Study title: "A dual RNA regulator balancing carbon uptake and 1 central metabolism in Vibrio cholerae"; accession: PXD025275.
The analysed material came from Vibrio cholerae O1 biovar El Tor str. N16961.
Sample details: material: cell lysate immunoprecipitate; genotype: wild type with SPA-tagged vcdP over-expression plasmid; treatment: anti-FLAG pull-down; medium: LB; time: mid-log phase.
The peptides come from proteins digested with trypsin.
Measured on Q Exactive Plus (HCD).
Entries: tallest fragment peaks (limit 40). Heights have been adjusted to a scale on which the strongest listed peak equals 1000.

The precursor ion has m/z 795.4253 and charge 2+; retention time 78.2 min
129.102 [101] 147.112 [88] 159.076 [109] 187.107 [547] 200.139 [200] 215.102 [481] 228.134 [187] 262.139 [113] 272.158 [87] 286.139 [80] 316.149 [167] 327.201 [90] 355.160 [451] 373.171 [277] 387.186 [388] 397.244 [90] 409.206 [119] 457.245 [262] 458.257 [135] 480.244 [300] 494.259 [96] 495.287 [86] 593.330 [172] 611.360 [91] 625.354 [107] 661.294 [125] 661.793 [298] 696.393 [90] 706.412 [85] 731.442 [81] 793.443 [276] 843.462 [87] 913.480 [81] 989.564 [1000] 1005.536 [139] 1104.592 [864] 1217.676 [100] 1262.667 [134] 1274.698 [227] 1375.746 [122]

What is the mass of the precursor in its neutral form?
1588.836 Da, from (m/z − 1.00728) × 2.

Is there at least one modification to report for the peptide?
No, there is none to report.

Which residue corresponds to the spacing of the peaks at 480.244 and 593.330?
Difference 113.086, in line with leucine or isoleucine (L/I) (residue mass 113.084).

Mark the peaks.
y1 +K 147.112; y2 +D 262.139; y3 +F 409.206; y4 +A 480.244; y5 +I 593.330; y6 +L 706.412; y7 +S 793.443; y9 +PV 989.564; y9^2 495.287; y10 +D 1104.592; y11 +I 1217.676; y12 +G 1274.698; y13 +T 1375.746; b2 +DV 215.102; b3 +T 316.149; b4 +G 373.171; y1-H2O 129.102; b4-H2O 355.160; a2 187.107; TG internal 159.076; TGI internal 272.158; GID internal 286.139; TGID internal 387.186; PVSL internal 397.244

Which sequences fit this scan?
DVTGIDPVSLIAFDK (prob. 99%)

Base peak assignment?
mz=989.564; ion=y9; description=the last 9 residues (PVSLIAFDK), charge 1+

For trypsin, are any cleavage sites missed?
No missed cleavages.

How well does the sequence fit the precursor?
The deviation from the calculated m/z of 795.4247 is +0.8 ppm.

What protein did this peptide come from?
Large ribosomal subunit protein uL4 (rplD, Q9KNY5), residues 170 to 184.